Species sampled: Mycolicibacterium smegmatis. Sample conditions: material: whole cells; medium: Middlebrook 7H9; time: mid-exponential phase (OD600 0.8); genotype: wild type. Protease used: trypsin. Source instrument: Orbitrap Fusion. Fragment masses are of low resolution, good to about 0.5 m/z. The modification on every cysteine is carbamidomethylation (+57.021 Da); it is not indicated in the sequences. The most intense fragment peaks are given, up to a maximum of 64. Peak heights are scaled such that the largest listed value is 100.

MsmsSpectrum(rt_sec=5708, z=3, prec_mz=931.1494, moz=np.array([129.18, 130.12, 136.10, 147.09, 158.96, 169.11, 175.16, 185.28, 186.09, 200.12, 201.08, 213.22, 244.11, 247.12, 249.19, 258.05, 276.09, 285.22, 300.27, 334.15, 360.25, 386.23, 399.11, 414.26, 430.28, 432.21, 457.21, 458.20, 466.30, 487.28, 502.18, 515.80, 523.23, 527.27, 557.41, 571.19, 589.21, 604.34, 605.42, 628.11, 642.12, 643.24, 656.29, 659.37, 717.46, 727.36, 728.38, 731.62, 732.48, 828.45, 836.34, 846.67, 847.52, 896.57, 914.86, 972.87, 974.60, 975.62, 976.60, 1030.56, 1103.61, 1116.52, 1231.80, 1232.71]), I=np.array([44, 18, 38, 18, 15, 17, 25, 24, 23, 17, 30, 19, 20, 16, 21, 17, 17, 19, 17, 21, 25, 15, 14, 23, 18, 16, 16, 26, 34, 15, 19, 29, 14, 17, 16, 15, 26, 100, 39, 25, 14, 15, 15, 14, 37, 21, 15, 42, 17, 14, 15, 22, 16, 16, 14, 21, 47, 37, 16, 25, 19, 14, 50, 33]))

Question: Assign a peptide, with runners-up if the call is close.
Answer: VADKIEAGM(+15.99)VFVNAVGAEGAELPFGGVK
P(correct): 99%

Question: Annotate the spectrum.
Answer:
| m/z | ion |
|---|---|
| 147.09 | y1 |
| 360.25 | y4 |
| 604.34 | y6 |
| 717.46 | y7 |
| 974.60 | y10 |
| 1103.61 | y11 |
| 1231.80 | y13 |
| 414.26 | b4 |
| 527.27 | b5 |
| 727.36 | b7 |
| 466.30 | b9(2+) |
| 1030.56 | b10 |
| 515.80 | b10(2+) |
| 731.62 | b14(2+) |
| 129.18 | y1-H2O |
| 285.22 | y3-H2O |
| 828.45 | y8-H2O |
| 386.23 | a4 |
| 605.42 | y6 isotope |
| 975.62 | y10 isotope |
| 1232.71 | y13 isotope |

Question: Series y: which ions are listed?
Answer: y1, y4, y6, y7, y10, y11 and y13.

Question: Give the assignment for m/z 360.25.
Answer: That's y4 at m/z 360.25, in other words the last 4 residues (GGVK), charge 1+.

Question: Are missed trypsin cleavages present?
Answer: 1, located after K4.

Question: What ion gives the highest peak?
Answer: That's y6 at m/z 604.34, in other words the last 6 residues (PFGGVK), charge 1+.